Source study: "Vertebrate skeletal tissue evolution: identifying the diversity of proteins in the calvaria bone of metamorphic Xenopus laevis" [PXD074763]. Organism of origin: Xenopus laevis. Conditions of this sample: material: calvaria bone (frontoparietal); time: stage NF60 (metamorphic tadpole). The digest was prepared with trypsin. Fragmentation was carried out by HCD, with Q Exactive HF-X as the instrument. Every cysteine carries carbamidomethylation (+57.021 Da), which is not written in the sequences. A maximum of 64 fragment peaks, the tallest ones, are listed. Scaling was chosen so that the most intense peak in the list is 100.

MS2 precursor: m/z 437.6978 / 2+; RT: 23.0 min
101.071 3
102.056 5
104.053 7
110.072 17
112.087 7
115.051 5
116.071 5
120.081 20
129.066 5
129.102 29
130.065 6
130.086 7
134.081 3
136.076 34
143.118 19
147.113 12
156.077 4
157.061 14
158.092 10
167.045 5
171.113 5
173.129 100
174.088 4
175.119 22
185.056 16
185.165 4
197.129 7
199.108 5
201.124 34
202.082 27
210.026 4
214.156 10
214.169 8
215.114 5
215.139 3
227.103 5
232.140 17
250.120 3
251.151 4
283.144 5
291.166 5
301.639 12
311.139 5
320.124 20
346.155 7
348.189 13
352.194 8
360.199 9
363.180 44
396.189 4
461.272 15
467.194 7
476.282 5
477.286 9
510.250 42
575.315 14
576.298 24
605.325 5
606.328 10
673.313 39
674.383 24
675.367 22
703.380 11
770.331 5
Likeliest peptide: SNYFMGR
Confidence: firm, 99%
Molecular formula: C38H55N11O11S; Calculated mass: 873.3803 Da; Mass error: +0.8 ppm; Share of listed intensity explained: 35%; Cleavages seen: 5 of 6; Observed mass: 873.381 Da; Order taken from the database: S1-N2
What each peak is:
101.071 3 ?
102.056 5 ?
104.053 7 imm. M
110.072 17 ?
112.087 7 imm. R-NH3
115.051 5 ?
116.071 5 ?
120.081 20 imm. F
129.066 5 ?
129.102 29 ?
130.065 6 ?
130.086 7 ?
134.081 3 ?
136.076 34 imm. Y
143.118 19 ?
147.113 12 ?
156.077 4 ?
157.061 14 ?
158.092 10 y1-NH3
167.045 5 ?
171.113 5 ?
173.129 100 ?
174.088 4 a2
175.119 22 y1
185.056 16 b2-NH3
185.165 4 ?
197.129 7 ?
199.108 5 ?
201.124 34 ?
202.082 27 b2
210.026 4 ?
214.156 10 ?
214.169 8 ?
215.114 5 y2-NH3
215.139 3 ?
227.103 5 ?
232.140 17 y2
250.120 3 ?
251.151 4 ?
283.144 5 ?
291.166 5 ?
301.639 12 ?
311.139 5 ?
320.124 20 ?
346.155 7 y3-NH3
348.189 13 ?
352.194 8 ?
360.199 9 ?
363.180 44 y3
396.189 4 ?
461.272 15 ?
467.194 7 ?
476.282 5 ?
477.286 9 ?
510.250 42 y4
575.315 14 ?
576.298 24 ?
605.325 5 ?
606.328 10 ?
673.313 39 y5
674.383 24 ?
675.367 22 ?
703.380 11 ?
770.331 5 y6-NH3